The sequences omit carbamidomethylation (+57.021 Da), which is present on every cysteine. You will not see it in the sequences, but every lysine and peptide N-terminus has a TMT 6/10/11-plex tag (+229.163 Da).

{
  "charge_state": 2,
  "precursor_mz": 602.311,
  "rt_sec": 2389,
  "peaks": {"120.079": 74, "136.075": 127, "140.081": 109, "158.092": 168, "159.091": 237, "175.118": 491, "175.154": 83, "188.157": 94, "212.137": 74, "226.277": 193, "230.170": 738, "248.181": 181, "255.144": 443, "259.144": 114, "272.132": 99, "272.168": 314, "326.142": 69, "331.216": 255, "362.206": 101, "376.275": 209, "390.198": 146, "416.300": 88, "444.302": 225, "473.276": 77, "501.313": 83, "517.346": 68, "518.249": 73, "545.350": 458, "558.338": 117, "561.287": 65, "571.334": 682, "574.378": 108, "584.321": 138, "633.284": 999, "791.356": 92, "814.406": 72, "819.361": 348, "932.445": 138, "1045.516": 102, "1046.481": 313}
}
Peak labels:
ion	m/z
y1 +R	175.118
y2 +P	272.168
y4 +WL	571.334
b1 +C	390.198
b4 +AGD	633.284
b5 +W	819.361
b6 +L	932.445
y1-NH3	158.092
y2-NH3	255.144
a1	362.206
Imm-W	159.091
cleaved tag	230.170
Plausible peptides:
- CAGDWLPR (99%)
Mods: only the fixed ones; Monoisotopic mass: 1202.6069 Da; Explained intensity: 56%; Cleavages seen: 5 of 7; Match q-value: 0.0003; Protein: Alpha-1,3/1,6-mannosyltransferase ALG2 (ALG2, Q9H553); Protein positions: 70-77; Neutral mass: 1202.607 Da

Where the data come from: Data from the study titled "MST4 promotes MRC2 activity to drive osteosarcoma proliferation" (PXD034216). Sample from Homo sapiens. Recorded for this sample: strain: SaOS-2; material: osteosarcoma cells; tmt mix: MST4 overexpression and empty vector control, three replicates each. The proteins were cleaved with trypsin. MS/MS on Orbitrap Fusion, fragmentation by HCD.